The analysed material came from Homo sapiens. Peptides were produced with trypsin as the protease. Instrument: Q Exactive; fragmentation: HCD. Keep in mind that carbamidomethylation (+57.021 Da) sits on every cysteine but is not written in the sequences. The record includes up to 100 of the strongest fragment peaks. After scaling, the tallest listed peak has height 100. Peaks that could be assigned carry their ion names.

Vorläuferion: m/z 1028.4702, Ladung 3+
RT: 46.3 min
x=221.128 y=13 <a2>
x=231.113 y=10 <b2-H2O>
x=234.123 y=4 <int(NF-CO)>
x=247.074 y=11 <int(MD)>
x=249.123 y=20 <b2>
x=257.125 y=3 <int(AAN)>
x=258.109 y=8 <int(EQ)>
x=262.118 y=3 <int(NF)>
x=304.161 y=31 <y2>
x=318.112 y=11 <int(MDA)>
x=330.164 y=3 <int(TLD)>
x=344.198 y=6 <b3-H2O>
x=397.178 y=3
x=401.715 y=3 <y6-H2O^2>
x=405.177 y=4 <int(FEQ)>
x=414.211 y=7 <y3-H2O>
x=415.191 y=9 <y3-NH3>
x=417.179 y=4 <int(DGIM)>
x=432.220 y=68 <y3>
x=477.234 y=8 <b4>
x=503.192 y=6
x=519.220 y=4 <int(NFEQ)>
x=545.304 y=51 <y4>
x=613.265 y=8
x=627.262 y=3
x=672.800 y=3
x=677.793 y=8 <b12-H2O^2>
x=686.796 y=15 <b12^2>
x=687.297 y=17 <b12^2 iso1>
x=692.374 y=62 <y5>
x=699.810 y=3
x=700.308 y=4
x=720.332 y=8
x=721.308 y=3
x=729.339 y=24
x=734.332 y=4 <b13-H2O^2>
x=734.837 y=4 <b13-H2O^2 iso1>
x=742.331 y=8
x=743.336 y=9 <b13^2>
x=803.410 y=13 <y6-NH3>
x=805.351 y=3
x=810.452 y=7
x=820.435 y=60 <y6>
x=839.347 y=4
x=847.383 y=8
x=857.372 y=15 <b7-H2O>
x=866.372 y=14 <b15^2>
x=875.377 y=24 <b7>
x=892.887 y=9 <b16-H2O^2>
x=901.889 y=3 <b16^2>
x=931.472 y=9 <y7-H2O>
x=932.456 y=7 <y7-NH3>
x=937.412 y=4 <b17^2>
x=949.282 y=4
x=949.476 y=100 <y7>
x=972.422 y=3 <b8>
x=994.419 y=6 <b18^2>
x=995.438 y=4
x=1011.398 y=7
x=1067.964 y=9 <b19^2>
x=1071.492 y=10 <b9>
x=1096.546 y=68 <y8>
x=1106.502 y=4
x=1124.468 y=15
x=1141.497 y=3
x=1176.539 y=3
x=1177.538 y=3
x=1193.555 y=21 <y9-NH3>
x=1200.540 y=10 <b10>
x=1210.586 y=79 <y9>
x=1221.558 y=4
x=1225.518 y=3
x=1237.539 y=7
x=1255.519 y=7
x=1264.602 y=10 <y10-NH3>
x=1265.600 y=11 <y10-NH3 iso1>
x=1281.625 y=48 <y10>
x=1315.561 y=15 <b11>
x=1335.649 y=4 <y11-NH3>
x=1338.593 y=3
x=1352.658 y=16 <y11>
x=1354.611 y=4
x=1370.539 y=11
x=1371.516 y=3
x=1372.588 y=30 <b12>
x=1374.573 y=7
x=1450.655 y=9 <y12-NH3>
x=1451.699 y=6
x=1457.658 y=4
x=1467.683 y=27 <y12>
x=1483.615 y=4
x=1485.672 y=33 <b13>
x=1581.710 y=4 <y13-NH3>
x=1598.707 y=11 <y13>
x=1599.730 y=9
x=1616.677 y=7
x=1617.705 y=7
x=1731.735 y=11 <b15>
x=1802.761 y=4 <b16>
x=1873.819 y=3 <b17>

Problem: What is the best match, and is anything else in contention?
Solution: FTLDCTHPVEDGIMDAANFEQFLQER, 0.99